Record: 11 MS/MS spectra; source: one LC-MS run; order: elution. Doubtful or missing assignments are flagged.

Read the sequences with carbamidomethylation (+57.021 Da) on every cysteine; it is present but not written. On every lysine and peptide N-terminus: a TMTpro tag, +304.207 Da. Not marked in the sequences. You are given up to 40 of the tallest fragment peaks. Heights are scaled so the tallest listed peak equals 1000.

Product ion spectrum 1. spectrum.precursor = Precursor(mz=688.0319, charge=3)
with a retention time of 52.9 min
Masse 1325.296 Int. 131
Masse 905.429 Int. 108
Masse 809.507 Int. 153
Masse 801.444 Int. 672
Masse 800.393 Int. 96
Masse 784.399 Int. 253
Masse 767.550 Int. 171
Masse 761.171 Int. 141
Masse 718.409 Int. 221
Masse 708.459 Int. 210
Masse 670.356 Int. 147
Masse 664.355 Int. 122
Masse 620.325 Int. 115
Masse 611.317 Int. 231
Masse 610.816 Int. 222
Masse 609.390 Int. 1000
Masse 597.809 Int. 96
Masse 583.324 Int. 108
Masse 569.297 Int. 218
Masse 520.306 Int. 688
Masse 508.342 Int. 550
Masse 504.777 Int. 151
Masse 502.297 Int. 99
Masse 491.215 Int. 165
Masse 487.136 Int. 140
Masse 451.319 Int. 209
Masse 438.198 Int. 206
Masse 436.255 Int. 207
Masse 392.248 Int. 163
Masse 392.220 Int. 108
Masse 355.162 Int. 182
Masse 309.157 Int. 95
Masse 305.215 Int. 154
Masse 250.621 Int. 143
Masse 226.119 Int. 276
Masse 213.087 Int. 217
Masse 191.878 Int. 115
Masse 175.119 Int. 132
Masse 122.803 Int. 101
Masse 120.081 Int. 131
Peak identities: 451.319 y1 +K; 508.342 y2 +G; 609.390 y3 +T; 708.459 y4 +V; 809.507 y5 +T; 392.248 b1 +S; 520.306 b2 +Q; 718.409 b4 +PT; 502.297 b2-H2O; 801.444 b5-H3PO4; 226.119 internal QP; 355.162 internal PQE; 305.215 cleaved tag
Candidate: SQPTT(ph)PQETVTGK 0.98
Precursor error: +4.8 ppm; Matched intensity: 53%; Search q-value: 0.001; Order taken from the database: P3-T4, T5-E8

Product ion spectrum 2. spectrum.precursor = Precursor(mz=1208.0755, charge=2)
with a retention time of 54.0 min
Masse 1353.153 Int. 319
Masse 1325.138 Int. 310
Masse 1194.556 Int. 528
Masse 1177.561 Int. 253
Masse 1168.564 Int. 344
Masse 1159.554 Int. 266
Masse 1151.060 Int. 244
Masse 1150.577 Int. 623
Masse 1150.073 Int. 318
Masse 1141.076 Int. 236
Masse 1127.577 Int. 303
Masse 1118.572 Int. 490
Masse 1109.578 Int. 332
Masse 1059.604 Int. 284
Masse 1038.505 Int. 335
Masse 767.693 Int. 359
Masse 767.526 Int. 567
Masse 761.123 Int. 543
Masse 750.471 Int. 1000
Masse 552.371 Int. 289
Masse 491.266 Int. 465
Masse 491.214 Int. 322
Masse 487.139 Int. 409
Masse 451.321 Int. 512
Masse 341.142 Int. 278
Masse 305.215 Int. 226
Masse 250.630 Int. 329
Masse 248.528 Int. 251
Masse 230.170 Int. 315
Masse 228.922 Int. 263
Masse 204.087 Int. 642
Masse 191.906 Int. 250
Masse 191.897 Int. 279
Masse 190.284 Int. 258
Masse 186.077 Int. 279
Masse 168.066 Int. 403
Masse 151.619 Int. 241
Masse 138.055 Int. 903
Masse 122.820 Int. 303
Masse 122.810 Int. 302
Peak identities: 451.321 y1 +K; 552.371 y2 +T; 750.471 y4 +PT; 1038.505 b7; 1059.604 y7-CH4SO; 1194.556 b9-H3PO4; 305.215 cleaved tag
Candidate: SENSSTQSS(ph)PEM(ox)PTTK 0.55; SENSSTQS(ph)SPEM(ox)PTTK 0.20; SENS(ph)STQSSPEM(ox)PTTK 0.05
Positional isomers that this scan does not fully resolve.

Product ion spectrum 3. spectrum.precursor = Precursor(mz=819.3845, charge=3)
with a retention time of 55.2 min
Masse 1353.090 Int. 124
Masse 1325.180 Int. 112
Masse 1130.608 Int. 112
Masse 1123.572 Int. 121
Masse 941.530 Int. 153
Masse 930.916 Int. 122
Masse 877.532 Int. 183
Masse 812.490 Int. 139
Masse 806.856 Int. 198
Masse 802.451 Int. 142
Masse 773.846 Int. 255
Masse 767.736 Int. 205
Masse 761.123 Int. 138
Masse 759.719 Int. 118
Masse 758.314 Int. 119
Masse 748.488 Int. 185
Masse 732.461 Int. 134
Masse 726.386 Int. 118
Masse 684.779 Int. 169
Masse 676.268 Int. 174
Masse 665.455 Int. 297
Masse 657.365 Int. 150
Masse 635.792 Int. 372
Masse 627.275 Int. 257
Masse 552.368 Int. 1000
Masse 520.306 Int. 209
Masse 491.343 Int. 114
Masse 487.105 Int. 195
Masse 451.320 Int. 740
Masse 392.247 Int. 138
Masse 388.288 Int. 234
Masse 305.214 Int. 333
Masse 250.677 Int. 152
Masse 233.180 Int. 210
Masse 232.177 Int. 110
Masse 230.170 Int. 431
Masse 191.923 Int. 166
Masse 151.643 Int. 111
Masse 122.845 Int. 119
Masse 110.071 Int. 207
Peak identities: 451.320 y1 +K; 552.368 y2 +T; 665.455 y3 +I; 812.490 y4 +M(ox); 941.530 y5 +E; 392.247 b1 +S; 520.306 b2 +Q; 657.365 b3 +H; 684.779 b10(2+); 758.314 b11(2+) +F; 748.488 y4-CH4SO; 877.532 y5-CH4SO; 726.386 b4-H3PO4; 635.792 b10-H3PO4(2+); 676.268 b10-NH3(2+); 773.846 b12-H3PO4(2+); 110.071 Imm-H; 305.214 cleaved tag
Candidate: SQHS(ph)SGNGNDFEM(ox)ITK 0.65; SQHSS(ph)GNGNDFEM(ox)ITK 0.35
Positional isomers that this scan does not fully resolve.

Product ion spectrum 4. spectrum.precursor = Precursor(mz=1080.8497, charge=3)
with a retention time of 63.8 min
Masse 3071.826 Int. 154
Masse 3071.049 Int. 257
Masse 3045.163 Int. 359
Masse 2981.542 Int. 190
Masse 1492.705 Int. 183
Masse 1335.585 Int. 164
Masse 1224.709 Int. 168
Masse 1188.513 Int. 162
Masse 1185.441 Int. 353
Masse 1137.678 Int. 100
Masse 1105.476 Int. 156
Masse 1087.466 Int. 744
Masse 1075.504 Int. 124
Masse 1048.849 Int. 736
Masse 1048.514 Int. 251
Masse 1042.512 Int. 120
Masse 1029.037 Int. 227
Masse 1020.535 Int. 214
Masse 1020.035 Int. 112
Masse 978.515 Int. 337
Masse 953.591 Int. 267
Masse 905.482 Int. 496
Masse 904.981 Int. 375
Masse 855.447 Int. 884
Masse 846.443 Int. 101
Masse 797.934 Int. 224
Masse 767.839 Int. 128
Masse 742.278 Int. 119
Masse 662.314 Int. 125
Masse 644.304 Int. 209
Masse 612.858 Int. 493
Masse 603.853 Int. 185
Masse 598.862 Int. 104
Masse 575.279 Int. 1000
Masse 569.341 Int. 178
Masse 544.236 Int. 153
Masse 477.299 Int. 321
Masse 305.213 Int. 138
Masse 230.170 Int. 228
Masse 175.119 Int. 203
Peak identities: 175.119 y1 +R; 953.591 b3 +SKE; 477.299 b3(2+); 1137.678 b5 +PS; 569.341 b5(2+); 1224.709 b6 +S; 612.858 b6(2+); 797.934 b10(2+); 855.447 b11(2+) +D; 904.981 b12(2+) +V; 978.515 b13(2+) +F; 644.304 y6-NH3; 1087.466 y11-NH3; 544.236 y11-NH3(2+); 603.853 b6-H2O(2+); 846.443 b11-H2O(2+); 1020.035 b14-H3PO4(2+); 305.213 cleaved tag; 905.482 b12(2+) iso1; 1020.535 b14-H3PO4(2+) iso1
Candidate: SKEPSSPGTDDVFT(ph)PGSSDSPSSQR 0.50; SKEPSSPGTDDVFTPGSSDS(ph)PSSQR 0.15; SKEPSSPGTDDVFTPGS(ph)SDSPSSQR 0.10; SKEPSSPGTDDVFTPGSS(ph)DSPSSQR 0.05
Positional isomers that this scan does not fully resolve.

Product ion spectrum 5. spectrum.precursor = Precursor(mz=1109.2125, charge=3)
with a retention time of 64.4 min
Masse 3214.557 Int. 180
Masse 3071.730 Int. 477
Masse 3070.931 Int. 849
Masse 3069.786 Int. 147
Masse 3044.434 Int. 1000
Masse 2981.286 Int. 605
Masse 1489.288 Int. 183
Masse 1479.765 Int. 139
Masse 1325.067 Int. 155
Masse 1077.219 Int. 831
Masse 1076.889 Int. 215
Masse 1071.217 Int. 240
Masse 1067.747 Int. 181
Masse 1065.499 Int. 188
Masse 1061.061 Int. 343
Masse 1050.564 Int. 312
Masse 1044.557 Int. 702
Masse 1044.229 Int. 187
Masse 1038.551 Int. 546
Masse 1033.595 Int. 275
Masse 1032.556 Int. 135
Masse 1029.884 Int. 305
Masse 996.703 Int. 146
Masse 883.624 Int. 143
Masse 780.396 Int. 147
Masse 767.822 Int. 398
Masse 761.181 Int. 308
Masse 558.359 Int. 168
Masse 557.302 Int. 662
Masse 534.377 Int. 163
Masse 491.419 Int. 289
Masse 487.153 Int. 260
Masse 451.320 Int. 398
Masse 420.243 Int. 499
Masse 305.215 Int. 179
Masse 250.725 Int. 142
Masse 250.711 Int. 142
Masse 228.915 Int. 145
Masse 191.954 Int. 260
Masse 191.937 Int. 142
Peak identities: 451.320 y1 +K; 883.624 y2 +K; 996.703 y3 +L; 1067.747 y4 +A; 534.377 y4(2+); 1033.595 y16(2+); 780.396 b5-NH3; 305.215 cleaved tag
Candidate: NHPGSDT(ph)S(ph)PEAEASSGGGGVALKK 0.35; NHPGS(ph)DTS(ph)PEAEASSGGGGVALKK 0.20
Positional isomers that this scan does not fully resolve.

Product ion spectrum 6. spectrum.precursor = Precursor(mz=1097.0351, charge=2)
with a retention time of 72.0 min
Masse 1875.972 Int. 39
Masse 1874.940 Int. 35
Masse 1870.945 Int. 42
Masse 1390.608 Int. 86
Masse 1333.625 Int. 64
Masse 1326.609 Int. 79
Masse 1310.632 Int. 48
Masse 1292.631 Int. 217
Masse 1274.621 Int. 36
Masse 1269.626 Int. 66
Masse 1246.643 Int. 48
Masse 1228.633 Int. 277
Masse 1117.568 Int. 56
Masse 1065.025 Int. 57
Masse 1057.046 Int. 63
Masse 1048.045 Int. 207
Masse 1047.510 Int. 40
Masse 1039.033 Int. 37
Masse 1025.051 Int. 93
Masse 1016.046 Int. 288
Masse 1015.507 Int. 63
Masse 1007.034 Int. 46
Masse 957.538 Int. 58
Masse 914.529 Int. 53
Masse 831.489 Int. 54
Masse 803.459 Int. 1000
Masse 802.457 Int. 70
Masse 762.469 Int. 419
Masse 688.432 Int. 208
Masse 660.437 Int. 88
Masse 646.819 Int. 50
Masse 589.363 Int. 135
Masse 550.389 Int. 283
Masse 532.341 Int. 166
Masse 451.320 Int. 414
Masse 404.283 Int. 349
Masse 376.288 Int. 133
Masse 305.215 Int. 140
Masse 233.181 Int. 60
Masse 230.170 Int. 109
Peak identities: 451.320 y1 +K; 550.389 y2 +V; 762.469 y4 +PD; 1390.608 y9; 404.283 b1 +V; 532.341 b2 +Q; 589.363 b3 +G; 688.432 b4 +V; 803.459 b5 +D; 957.538 b7 +PG; 1117.568 b8 +C; 831.489 y5-H3PO4; 1292.631 y9-H3PO4; 1326.609 y9-CH4SO; 646.819 y9-H3PO4(2+); 1333.625 b10-H3PO4; 376.288 a1; 660.437 a4; 1048.045 precursor-H3PO4(2+); 305.215 cleaved tag
Candidate: VQGVDPGCM(ox)S(ph)PDVK 0.99
Precursor error: +2.4 ppm; Matched intensity: 73%; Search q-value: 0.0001; Order taken from the database: P6-G7, M9-S10, P11-D12

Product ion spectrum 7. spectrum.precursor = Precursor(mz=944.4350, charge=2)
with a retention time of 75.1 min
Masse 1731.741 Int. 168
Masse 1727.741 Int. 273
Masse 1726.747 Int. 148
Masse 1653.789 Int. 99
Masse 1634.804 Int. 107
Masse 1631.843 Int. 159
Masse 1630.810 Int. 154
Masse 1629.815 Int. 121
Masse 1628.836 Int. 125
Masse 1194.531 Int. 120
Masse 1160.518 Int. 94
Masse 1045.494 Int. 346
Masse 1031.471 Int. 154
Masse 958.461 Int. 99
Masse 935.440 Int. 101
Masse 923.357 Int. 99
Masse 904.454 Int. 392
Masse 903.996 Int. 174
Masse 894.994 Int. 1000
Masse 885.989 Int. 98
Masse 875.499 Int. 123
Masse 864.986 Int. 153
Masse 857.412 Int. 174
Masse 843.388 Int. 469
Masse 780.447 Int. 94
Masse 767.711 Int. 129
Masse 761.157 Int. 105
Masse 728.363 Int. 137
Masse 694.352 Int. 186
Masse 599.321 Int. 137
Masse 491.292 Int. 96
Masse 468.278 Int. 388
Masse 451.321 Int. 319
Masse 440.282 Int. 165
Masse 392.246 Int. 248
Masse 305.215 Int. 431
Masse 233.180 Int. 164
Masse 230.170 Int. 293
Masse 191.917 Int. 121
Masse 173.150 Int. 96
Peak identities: 451.321 y1 +K; 694.352 y2 +Y(ph); 857.412 y3 +Y; 958.461 y4 +T; 1045.494 y5 +S; 1160.518 y6 +D; 468.278 b1 +Y; 599.321 b2 +M; 728.363 b3 +E; 843.388 b4 +D; 1031.471 b6 +ST; 1194.531 b7 +Y; 440.282 a1; 935.440 precursor-H2O(2+); 305.215 cleaved tag
Candidate: YMEDSTYY(ph)K 0.99
Precursor error: -5.5 ppm; Matched intensity: 41%; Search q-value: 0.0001; Order taken from the database: none

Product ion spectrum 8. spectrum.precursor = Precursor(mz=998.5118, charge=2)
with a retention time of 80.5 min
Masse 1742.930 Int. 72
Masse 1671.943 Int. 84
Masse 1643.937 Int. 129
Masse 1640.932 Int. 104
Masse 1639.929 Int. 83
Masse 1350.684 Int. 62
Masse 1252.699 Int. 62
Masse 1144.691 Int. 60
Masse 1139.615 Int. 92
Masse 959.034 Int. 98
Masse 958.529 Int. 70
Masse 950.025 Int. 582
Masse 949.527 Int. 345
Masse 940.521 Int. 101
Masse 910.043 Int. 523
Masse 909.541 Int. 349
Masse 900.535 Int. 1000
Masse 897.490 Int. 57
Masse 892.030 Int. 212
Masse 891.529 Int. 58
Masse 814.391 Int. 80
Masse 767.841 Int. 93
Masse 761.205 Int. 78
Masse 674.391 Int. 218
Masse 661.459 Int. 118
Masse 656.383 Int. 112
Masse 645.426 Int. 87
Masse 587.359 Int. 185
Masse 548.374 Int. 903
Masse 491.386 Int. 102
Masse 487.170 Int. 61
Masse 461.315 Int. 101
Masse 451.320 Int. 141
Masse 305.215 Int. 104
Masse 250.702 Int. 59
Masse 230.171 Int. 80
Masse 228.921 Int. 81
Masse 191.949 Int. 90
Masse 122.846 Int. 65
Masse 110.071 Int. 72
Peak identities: 451.320 y1 +K; 548.374 y2 +P; 661.459 y3 +I; 1144.691 y8; 461.315 b1 +R; 587.359 b3-H3PO4; 1350.684 b10-H3PO4; 949.527 precursor-H3PO4(2+); 305.215 cleaved tag; 950.025 precursor-H3PO4(2+) iso1
Candidate: RGS(ph)S(ph)PGSLEIPK 0.35; RGSS(ph)PGS(ph)LEIPK 0.30; RGS(ph)SPGS(ph)LEIPK 0.30
Positional isomers that this scan does not fully resolve.

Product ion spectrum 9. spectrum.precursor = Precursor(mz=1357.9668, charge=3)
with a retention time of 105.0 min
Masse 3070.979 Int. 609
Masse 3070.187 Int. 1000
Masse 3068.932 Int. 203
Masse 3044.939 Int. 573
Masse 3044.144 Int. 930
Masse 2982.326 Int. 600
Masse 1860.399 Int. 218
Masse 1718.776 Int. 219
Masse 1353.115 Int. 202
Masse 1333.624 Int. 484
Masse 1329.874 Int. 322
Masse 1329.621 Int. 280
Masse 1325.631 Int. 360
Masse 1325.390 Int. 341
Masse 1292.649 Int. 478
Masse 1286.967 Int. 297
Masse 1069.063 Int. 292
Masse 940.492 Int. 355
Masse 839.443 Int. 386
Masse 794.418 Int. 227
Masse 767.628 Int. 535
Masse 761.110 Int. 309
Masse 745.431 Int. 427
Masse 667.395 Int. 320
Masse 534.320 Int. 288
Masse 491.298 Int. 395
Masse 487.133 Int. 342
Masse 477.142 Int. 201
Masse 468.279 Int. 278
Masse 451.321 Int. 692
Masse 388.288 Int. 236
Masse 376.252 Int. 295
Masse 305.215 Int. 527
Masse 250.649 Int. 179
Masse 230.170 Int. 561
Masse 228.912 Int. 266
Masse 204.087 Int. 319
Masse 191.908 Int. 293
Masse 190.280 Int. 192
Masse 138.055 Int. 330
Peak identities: 451.321 y1 +K; 667.395 y3 +TD; 839.443 y5 +GD; 940.492 y6 +T; 376.252 b1 +A; 534.320 b3 +SA; 794.418 b9(2+); 745.431 b9-H3PO4(2+); 305.215 cleaved tag
Candidate: ASAPEKLS(ph)DGEYIS(ph)DGEEGEDAITGDTDK 0.50; ASAPEKLS(ph)DGEY(ph)ISDGEEGEDAITGDTDK 0.40
Positional isomers that this scan does not fully resolve.

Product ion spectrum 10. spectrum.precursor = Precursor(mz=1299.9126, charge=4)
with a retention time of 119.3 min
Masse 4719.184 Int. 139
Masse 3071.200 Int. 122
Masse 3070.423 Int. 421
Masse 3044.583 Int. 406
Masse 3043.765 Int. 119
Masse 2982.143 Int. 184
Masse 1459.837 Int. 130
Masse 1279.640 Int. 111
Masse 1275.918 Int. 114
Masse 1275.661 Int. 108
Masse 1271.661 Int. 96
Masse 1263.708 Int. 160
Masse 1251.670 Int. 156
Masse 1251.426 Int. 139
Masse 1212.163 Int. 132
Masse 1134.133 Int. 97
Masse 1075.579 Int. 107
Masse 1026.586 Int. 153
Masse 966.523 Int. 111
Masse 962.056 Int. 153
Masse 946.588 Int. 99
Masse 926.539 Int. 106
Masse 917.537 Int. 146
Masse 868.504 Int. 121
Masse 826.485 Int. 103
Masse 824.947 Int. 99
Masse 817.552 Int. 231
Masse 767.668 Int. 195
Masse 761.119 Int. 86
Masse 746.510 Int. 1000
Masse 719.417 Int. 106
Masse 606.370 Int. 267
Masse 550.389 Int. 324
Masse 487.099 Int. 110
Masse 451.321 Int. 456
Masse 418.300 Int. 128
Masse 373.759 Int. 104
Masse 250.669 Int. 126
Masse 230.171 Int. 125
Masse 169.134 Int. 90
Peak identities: 451.321 y1 +K; 550.389 y2 +V; 746.510 y4 +PV; 373.759 y4(2+); 817.552 y5 +A; 946.588 y6 +E; 1263.708 y9 +SET; 1459.837 y11 +PV; 1212.163 y17(2+); 418.300 b1 +L; 824.947 b8(2+); 1075.579 b13(2+); 606.370 b5-H3PO4(2+); 719.417 b7-H3PO4(2+); 826.485 b9-H3PO4(2+); 926.539 b11-H3PO4(2+); 966.523 b11-H2O(2+); 962.056 b12-H3PO4(2+); 1026.586 b13-H3PO4(2+)
Candidate: LYKS(ph)EPELTTVAEVDES(ph)NGEEKSEPVSETEAPVVK 0.70; LYKS(ph)EPELTTVAEVDESNGEEKS(ph)EPVSETEAPVVK 0.15
Positional isomers that this scan does not fully resolve.

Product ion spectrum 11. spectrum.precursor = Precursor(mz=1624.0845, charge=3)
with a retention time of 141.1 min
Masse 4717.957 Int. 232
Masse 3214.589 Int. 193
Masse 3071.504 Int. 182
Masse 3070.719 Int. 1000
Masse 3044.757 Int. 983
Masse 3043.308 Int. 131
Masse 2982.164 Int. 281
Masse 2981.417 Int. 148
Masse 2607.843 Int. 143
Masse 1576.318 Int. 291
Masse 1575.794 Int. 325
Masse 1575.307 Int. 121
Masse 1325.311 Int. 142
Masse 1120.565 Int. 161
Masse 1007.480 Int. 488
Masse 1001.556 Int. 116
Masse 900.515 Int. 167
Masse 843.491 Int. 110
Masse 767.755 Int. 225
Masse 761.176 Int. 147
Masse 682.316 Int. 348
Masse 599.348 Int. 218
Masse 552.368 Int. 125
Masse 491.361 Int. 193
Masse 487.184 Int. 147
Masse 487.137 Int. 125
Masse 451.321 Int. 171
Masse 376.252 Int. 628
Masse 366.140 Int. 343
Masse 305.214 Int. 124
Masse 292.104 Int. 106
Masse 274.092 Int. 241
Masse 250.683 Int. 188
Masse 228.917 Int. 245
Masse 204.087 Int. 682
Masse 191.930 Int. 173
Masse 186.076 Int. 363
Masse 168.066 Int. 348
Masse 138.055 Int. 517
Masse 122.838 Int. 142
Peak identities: 451.321 y1 +K; 552.368 y2 +T; 843.491 y4 +YQ; 900.515 y5 +G; 1001.556 y6 +T; 1120.565 y17-H3PO4(2+); 305.214 cleaved tag
Candidate: KGELMENDQDAM(ox)EYSS(ph)EEEEVDLQT(ph)ALTGYQTK 0.15; KGELMENDQDAM(ox)EYS(ph)SEEEEVDLQT(ph)ALTGYQTK 0.15; KGELMENDQDAM(ox)EYS(ph)S(ph)EEEEVDLQTALTGYQTK 0.10; KGELM(ox)ENDQDAMEY(ph)S(ph)SEEEEVDLQTALTGYQTK 0.05
Positional isomers that this scan does not fully resolve.

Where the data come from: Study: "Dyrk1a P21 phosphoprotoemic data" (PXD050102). Species of origin: Mus musculus. The study characterises knock-in mice carrying a human autism-linked Dyrk1a frameshift mutation (I48K) and tests whether early chronic lithium treatment rescues their phenotypes. Whole-brain phospho-proteomes were compared between wild-type and mutant mice, vehicle- or lithium-treated, at postnatal day 21. Only two fraction runs are deposited, so each run likely holds several conditions. Experimental condition: material: whole brain; time: postnatal day 21; extract: phosphopeptide immunoaffinity enrichment. Enzyme: trypsin. Note that the data were acquired on Orbitrap Fusion with HCD fragmentation.